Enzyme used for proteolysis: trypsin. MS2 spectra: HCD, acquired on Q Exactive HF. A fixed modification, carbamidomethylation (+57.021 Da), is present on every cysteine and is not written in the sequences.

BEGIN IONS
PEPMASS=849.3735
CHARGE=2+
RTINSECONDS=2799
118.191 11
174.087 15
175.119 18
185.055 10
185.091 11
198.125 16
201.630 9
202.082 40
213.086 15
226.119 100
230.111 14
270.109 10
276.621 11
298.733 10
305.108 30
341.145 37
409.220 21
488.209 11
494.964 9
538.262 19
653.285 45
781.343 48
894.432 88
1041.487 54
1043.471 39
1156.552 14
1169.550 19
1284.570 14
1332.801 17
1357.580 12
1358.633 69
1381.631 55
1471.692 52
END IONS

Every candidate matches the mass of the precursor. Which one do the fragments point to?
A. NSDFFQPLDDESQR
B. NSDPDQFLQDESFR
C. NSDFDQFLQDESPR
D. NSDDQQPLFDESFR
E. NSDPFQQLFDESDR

B = NSDPDQFLQDESFR. Compare the matched b and y ions: 3 for A, 11 for B, 3 for C, 6 for D and 4 for E.

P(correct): 0.99
Assignments: 174.087 a2+, 175.119 y1+, 185.055 b2-NH3+, 185.091 internal-DP-CO, 202.082 b2+, 213.086 internal-DP, 341.145 internal-PDQ, 409.220 y3+, 488.209 internal-PDQF, 538.262 y4+, 653.285 y5+, 781.343 y6+, 894.432 y7+, 1041.487 y8+, 1169.550 y9+, 1284.570 y10+, 1381.631 y11+